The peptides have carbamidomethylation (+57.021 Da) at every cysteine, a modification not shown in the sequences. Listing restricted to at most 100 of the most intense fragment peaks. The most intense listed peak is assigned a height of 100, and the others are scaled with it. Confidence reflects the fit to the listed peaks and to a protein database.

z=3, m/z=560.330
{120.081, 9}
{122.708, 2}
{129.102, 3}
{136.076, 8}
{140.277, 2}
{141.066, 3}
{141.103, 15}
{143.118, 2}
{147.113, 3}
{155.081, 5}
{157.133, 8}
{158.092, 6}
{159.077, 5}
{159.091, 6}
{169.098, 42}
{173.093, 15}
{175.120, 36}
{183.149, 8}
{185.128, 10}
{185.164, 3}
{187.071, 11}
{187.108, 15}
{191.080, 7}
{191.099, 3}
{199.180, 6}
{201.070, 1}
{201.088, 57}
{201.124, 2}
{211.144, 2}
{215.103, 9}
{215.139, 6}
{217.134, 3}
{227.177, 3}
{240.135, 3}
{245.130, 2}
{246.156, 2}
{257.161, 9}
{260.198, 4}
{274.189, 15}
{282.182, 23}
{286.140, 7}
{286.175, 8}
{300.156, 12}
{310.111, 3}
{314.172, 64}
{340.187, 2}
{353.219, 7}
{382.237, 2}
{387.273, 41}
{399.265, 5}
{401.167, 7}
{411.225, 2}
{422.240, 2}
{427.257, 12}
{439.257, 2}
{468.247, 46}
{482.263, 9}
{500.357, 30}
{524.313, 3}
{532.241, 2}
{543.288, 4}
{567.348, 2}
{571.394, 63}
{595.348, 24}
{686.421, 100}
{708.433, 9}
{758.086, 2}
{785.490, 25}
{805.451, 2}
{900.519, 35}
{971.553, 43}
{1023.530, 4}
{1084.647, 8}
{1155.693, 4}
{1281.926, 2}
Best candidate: AELLPAIADVDAILVR
Conf.: confident, 99%
PTMs: none
Chemical formula: C76H131N19O23
Matched intensity: 87%
Backbone bonds with an ion: 14 of 15
Species: Streptomyces rimosus
Neutral mass: 1677.968 Da
Residues the ladder does not order: A1-E2
Explained peaks: 175.120 [y1 +R], 274.189 [y2 +V], 387.273 [y3 +L], 500.357 [y4 +I], 571.394 [y5 +A], 686.421 [y6 +D], 785.490 [y7 +V], 900.519 [y8 +D], 971.553 [y9 +A], 1084.647 [y10 +I], 201.088 [b2 +AE], 314.172 [b3 +L], 427.257 [b4 +L], 524.313 [b5 +P], 595.348 [b6 +A], 708.433 [b7 +I], 158.092 [y1-17], 257.161 [y2-17], 173.093 [a2], 286.175 [a3], 399.265 [a4], 567.348 [a6], 141.103 [internal-PA-28], 157.133 [internal-AI-28], 159.077 [internal-AD-28], 169.098 [internal-PA], 183.149 [internal-LP-28], 185.128 [internal-AI], 187.071 [internal-AD], 187.108 [internal-DV-28], 199.180 [internal-LL-28], 211.144 [internal-LP], 215.103 [internal-DV], 227.177 [internal-LL], 282.182 [internal-LPA], 286.140 [internal-ADV], 300.156 [internal-IAD], 353.219 [internal-PAIA], 401.167 [internal-ADVD], 468.247 [internal-PAIAD]

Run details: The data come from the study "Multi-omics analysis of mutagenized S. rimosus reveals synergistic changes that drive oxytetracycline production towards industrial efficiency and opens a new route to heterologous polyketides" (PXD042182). In terms of species, the sample is from Streptomyces rimosus subsp. rimosus. Experimental condition: material: cells. For digestion, trypsin was used. MS instrument: Q Exactive HF. Note that fragments of known charge are reported as if singly charged.